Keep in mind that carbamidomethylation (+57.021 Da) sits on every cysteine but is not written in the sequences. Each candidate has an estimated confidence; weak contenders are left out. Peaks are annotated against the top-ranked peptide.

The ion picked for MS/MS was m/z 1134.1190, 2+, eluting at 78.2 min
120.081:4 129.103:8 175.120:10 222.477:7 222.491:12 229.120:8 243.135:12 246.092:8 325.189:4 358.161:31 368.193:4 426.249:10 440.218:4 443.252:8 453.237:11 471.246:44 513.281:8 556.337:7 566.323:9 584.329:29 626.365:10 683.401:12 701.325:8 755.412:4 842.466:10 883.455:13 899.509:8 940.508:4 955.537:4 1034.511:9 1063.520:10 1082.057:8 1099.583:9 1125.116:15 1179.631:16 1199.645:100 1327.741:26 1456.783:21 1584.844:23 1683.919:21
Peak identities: {"1199.645": "y11", "471.246": "b4", "358.161": "b3", "584.329": "b5", "1327.741": "y12", "1584.844": "y14", "1456.783": "y13", "1683.919": "y15", "1125.116": "prec-18^2", "683.401": "b6", "243.135": "internal EL", "453.237": "b4-18", "842.466": "y15^2", "626.365": "y6", "426.249": "y4", "175.120": "y1", "566.323": "b5-18", "513.281": "y5", "443.252": "a4", "229.120": "b2", "556.337": "a5", "755.412": "y7", "955.537": "y9", "120.081": "imm. F", "940.508": "b8"}
Call: EVELIVQEKPFTVEISPGPR
Confidence: 0.99
Calculated mass: 2266.2209 Da
Precursor mass error: +1.1 ppm
Explained intensity: 78%
Protein match: Vascular cell adhesion protein 1 (VCAM1, P19320)
Species: Homo sapiens
Order taken from the database: E1-V2, P10-F11, T12-V13, P17-P19

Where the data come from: Species: Homo sapiens. The sample: material: kidney tissue; method: LC-MS/MS, Q Exactive HF. Proteolysis was carried out with trypsin. Fragmented by HCD.